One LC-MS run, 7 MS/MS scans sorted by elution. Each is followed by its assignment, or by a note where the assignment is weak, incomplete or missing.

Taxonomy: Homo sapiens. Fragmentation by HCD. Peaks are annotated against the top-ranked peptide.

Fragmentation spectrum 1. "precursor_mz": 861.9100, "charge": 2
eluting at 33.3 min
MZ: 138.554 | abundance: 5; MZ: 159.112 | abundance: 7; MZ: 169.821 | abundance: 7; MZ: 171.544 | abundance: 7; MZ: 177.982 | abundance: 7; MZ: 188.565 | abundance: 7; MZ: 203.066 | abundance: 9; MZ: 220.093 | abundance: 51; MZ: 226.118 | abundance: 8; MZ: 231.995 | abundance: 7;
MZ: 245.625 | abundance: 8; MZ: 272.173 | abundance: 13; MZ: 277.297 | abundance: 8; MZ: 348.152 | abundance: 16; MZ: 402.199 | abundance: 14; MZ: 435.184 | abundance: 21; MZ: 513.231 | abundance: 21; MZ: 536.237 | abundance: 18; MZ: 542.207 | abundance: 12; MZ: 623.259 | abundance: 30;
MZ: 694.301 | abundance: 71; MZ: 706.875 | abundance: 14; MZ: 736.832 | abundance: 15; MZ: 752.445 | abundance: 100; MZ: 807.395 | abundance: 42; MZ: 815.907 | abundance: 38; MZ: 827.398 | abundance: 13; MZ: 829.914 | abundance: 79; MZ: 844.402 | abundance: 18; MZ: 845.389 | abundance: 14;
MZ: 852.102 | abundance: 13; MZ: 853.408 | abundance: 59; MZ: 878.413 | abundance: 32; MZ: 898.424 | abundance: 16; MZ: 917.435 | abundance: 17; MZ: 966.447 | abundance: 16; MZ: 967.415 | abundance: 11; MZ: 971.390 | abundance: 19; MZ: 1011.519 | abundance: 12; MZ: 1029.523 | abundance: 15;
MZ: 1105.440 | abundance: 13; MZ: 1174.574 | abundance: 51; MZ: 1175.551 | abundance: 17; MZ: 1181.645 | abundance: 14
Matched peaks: 159.11 = a2, 203.07 = y2-17, 220.09 = y2, 226.12 = int(PAG), 348.15 = y4, 435.18 = y5, 536.24 = y6, 623.26 = y7, 694.30 = y8, 807.40 = y9, 827.40 = b10-18, 845.39 = b10, 853.41 = p-17(2+), 878.41 = y10, 898.42 = b11-18, 1011.52 = b12-18, 1029.52 = b12, 1174.57 = y14
Ranked matches:
1) SVSTSSPAGAAIASTSGASN 90%

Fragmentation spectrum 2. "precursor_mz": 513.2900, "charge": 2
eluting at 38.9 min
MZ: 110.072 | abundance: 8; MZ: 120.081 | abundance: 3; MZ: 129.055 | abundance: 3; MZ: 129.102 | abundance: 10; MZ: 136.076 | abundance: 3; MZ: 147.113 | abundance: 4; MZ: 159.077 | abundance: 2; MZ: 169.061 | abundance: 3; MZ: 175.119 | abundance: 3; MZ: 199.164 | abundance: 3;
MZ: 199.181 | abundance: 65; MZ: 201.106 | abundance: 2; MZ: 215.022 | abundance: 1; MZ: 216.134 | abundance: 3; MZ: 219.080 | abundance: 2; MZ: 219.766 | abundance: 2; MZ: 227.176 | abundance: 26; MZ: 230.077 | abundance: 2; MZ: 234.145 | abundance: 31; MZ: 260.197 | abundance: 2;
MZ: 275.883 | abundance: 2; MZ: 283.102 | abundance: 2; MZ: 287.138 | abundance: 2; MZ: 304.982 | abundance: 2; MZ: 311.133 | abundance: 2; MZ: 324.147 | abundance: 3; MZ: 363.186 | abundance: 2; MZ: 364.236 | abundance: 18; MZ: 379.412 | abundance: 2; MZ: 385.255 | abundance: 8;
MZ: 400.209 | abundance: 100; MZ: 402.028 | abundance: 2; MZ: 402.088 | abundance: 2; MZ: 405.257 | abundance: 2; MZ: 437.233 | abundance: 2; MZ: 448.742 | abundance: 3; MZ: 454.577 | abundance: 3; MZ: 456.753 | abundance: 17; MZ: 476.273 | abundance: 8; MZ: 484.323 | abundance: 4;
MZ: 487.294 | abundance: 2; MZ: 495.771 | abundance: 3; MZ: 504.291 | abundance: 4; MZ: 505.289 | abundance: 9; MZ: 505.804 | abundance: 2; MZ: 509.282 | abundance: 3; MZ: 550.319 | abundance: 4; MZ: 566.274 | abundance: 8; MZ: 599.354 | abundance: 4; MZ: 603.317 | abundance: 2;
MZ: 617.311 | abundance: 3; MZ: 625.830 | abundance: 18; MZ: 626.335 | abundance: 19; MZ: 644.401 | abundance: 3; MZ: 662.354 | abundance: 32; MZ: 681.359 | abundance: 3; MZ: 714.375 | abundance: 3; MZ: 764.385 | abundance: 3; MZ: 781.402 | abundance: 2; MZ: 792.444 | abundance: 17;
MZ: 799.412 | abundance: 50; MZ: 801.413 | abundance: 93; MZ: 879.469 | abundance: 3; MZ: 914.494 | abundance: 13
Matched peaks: 110.07 = imm H, 129.10 = y1-18, 147.11 = y1, 199.18 = a2, 216.13 = y2-18, 227.18 = b2, 234.15 = y2, 324.15 = int(HW), 363.19 = y3, 364.24 = b3, 400.21 = y6(2+), 437.23 = int(IHW), 456.75 = y7(2+), 476.27 = y4, 504.29 = p-18(2+), 550.32 = b4, 566.27 = int(HWIE), 662.35 = y5, 781.40 = y6-18, 792.44 = b6, 799.41 = y6, 879.47 = b7
Ranked matches:
1) IIHWIESK 90%

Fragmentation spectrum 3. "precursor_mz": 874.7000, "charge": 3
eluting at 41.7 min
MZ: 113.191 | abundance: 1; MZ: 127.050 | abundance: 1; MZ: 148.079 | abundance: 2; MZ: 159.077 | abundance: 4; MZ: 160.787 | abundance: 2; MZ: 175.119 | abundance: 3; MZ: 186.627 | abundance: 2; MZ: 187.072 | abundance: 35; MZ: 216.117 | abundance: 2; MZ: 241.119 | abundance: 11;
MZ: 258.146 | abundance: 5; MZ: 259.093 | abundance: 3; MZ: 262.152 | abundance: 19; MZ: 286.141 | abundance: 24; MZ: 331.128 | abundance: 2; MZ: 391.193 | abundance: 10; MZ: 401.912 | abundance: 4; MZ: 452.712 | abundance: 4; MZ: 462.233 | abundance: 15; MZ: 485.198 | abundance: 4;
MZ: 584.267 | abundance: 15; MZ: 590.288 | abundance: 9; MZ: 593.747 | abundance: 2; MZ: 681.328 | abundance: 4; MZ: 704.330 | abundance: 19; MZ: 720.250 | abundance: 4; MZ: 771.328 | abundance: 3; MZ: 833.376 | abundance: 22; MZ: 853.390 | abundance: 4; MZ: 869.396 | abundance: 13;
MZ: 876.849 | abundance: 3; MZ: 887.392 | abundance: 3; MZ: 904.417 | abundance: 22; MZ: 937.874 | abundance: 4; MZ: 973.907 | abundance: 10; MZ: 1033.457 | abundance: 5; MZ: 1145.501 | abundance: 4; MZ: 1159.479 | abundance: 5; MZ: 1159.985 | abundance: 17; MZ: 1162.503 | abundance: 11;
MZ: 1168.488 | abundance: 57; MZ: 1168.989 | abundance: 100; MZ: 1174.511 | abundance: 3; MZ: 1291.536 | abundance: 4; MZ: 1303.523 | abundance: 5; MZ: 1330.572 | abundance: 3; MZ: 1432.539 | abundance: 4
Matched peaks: 159.08 = a2, 175.12 = y1, 187.07 = b2, 258.15 = a3, 259.09 = int(EE), 262.15 = y2, 286.14 = b3, 331.13 = int(SEN), 391.19 = y3, 452.71 = y8(2+), 462.23 = y4, 485.20 = int(PSGNE), 584.27 = int(PSGNEV), 590.29 = y5, 704.33 = y6, 833.38 = y7, 869.40 = b9, 876.85 = y15(2+), 887.39 = y8-17, 904.42 = y8, 1033.46 = y9, 1159.48 = y21-18(2+), 1159.99 = y21-17(2+), 1162.50 = y10, 1168.49 = y21(2+), 1168.99 = y21(2+)+i, 1291.54 = y11, 1330.57 = b13
Ranked matches:
1) DAVPSGNEVSENMEEEAENQAESR at M+1 75%
2) DAVPSGN[Deamidated]EVSENMEEEAENQAESR 10%
3) DAVPSGNEVSEN[Deamidated]MEEEAENQAESR 5%

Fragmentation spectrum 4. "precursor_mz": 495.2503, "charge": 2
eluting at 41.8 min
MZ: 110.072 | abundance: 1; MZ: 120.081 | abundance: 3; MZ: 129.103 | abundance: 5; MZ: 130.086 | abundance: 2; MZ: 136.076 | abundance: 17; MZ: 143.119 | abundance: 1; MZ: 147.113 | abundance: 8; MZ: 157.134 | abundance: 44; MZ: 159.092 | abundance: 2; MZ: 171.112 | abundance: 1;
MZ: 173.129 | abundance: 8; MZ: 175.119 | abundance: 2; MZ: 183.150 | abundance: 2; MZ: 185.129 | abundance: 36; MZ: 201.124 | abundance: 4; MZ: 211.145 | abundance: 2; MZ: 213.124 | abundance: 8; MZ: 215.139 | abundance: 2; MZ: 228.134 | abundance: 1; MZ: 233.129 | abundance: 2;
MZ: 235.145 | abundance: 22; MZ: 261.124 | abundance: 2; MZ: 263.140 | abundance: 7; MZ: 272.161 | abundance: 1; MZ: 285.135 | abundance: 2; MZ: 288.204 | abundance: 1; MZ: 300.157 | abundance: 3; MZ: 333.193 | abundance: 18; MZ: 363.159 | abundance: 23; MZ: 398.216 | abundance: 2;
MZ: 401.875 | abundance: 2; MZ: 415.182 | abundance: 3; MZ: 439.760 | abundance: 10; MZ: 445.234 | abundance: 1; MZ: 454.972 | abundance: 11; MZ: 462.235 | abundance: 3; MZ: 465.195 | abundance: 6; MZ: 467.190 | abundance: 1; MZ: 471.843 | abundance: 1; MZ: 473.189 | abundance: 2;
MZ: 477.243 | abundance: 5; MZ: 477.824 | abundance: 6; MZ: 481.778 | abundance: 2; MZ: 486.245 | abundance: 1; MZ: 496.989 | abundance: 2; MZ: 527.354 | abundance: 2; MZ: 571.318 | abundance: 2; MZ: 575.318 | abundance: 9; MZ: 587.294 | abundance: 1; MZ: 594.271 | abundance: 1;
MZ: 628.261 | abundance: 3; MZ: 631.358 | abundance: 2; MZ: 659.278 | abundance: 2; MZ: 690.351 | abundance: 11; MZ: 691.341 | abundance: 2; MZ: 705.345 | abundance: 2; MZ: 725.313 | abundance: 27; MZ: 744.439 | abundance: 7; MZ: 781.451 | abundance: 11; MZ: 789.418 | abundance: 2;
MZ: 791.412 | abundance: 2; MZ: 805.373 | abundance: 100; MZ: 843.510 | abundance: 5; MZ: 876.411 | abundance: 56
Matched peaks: 129.10 = y1-18, 130.09 = y1-17, 147.11 = y1, 157.13 = a2, 159.09 = imm W, 185.13 = b2, 272.16 = a3, 300.16 = b3, 333.19 = y2, 415.18 = b4, 462.24 = y3, 473.19 = int(DDLE), 486.25 = p-18(2+), 575.32 = y4, 690.35 = y5, 805.37 = y6, 876.41 = y7
Ranked matches:
1) LADDLEWK 99%

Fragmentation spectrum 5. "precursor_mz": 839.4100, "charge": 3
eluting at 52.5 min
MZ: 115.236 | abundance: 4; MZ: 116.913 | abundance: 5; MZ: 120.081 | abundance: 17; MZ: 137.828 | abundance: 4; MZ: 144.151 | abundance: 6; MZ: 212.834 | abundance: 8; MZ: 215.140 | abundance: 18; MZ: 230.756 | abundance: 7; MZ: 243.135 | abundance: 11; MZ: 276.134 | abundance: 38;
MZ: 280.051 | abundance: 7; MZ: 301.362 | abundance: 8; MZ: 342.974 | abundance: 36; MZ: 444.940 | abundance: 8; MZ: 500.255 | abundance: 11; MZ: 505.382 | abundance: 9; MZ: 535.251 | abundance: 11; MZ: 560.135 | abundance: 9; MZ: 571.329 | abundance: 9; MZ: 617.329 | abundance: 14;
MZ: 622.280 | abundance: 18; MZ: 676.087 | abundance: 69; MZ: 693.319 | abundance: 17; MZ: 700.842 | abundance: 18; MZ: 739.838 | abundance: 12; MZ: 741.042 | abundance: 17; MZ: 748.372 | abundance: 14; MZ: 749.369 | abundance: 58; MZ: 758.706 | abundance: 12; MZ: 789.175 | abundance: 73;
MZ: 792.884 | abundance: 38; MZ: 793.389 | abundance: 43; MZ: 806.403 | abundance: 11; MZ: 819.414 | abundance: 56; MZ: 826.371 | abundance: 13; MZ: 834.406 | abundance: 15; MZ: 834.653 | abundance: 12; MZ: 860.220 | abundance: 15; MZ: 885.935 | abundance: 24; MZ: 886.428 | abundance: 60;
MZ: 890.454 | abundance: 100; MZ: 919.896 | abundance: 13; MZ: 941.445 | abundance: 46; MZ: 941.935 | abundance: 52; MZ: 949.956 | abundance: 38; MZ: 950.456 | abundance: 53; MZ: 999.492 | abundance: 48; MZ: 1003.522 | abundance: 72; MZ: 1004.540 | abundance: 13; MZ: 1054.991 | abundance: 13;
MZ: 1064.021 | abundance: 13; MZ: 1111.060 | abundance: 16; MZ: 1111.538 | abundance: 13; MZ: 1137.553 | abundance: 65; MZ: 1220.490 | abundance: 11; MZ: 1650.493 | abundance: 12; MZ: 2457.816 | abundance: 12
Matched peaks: 120.08 = imm F, 215.14 = a2, 243.14 = b2, 500.26 = b4-18, 535.25 = y5, 617.33 = b5, 622.28 = y6, 693.32 = y7, 700.84 = y13(2+), 739.84 = b12-17(2+), 749.37 = y14(2+), 792.88 = y15(2+), 793.39 = y15(2+)+i, 806.40 = y8, 885.94 = y16(2+), 941.45 = y17-17(2+), 949.96 = y17(2+), 950.46 = y17(2+)+i, 999.49 = y18(2+), 1003.52 = y10-17
Ranked matches:
1) EIFQVQWSPHNETILASSGTDR at M+1 60%
2) EIFQ[Deamidated]VQWSPHNETILASSGTDR 15%
3) EIFQVQ[Deamidated]WSPHNETILASSGTDR 10%

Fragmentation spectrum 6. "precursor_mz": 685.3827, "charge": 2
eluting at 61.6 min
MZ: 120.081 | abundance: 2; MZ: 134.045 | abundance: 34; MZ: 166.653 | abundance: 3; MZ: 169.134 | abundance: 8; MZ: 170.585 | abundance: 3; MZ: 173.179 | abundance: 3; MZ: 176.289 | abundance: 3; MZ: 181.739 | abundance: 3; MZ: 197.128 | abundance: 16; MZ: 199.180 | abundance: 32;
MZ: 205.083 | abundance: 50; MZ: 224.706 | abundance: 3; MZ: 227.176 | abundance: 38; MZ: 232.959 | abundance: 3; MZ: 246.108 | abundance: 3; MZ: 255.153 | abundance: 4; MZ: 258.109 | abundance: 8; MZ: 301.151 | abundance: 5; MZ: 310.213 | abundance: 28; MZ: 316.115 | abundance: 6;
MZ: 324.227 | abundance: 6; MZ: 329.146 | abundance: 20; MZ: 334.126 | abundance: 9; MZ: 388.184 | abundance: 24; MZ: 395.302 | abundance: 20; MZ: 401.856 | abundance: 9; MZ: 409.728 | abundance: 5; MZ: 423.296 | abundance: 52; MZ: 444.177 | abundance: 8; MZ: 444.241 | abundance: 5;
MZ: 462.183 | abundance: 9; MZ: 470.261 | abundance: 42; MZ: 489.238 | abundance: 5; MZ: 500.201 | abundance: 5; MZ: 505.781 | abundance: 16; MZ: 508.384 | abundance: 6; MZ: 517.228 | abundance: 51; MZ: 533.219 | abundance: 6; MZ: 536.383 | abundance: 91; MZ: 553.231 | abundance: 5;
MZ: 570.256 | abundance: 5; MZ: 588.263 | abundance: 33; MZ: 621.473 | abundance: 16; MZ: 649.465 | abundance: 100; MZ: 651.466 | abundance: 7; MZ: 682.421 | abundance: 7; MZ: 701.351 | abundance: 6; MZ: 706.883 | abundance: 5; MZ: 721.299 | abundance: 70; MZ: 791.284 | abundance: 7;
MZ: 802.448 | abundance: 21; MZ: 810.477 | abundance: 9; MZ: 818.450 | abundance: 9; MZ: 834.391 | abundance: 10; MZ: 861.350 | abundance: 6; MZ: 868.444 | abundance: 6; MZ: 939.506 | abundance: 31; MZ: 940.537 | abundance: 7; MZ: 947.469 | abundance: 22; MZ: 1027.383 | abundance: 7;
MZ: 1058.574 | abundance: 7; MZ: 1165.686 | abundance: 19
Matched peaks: 134.05 = y1, 169.13 = int(PV-28), 197.13 = int(PV), 199.18 = a2, 205.08 = y2, 227.18 = b2, 258.11 = int(QE), 301.15 = int(TAQ), 310.21 = int(LPV), 316.12 = y3-18, 324.23 = b3, 329.15 = int(AQE), 334.13 = y3, 388.18 = int(STAQ), 395.30 = a4, 423.30 = b4, 444.18 = y4-18, 462.18 = y4, 508.38 = a5, 533.22 = y5, 536.38 = b5, 621.47 = a6, 649.47 = b6, 721.30 = y7, 834.39 = y8, 947.47 = y9, 1165.69 = b11
Ranked matches:
1) LLPVLLSTAQEAD 99%

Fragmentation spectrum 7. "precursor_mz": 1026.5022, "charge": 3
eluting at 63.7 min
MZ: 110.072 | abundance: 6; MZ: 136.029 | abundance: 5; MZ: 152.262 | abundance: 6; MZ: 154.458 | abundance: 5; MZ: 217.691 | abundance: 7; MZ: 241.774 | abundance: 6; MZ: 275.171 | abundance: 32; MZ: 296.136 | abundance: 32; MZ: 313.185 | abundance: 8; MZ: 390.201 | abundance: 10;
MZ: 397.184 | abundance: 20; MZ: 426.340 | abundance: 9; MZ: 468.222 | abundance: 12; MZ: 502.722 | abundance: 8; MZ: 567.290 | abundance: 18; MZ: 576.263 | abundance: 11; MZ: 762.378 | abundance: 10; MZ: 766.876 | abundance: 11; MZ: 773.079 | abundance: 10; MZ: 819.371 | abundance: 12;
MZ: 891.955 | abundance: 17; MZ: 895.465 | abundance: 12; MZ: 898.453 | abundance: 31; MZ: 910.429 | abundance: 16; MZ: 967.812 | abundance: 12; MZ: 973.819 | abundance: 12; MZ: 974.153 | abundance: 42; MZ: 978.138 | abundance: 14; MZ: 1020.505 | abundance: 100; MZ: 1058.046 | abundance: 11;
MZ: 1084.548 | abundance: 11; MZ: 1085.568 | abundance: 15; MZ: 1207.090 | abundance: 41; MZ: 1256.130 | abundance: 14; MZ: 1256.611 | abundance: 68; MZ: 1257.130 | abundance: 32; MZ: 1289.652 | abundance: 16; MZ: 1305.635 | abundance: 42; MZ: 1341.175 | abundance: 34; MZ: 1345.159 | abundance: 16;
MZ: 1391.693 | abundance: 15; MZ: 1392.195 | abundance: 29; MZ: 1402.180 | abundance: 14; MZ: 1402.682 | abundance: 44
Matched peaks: 110.07 = imm H, 275.17 = y2, 296.14 = b3, 390.20 = y3, 397.18 = b4, 468.22 = b5, 567.29 = b6, 576.26 = y5, 762.38 = y7, 766.88 = b14(2+), 891.96 = b16(2+), 898.45 = y16(2+), 910.43 = b9, 973.82 = y26(3+), 1020.51 = p-18(3+), 1084.55 = y19(2+), 1256.13 = y22(2+), 1305.64 = y23(2+), 1341.18 = y24(2+), 1391.69 = y25(2+), 1392.20 = y25(2+)+i, 1402.18 = b26(2+), 1402.68 = b26(2+)+i
Ranked matches:
1) TGHTAVVEDVSWHLLHESLFGSVADDQK 90%